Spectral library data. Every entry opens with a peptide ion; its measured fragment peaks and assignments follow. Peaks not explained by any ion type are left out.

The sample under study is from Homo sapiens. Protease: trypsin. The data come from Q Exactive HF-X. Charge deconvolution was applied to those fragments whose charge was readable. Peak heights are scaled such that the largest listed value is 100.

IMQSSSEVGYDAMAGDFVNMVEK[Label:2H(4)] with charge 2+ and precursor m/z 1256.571
217.137 : 13 = a2
245.133 : 13 = b2
280.181 : 16 = y2
373.188 : 15 = b3
379.249 : 12 = y3
624.333 : 29 = y5
745.316 : 12 = b7-18
870.471 : 16 = y7
985.490 : 14 = y8
1042.517 : 61 = y9
1113.551 : 46 = y10
1244.600 : 23 = y11
1315.621 : 47 = y12
1430.678 : 32 = y13
1593.739 : 21 = y14
1650.743 : 100 = y15
1749.814 : 35 = y16
1878.856 : 35 = y17
Estimated confidence: firm, 99%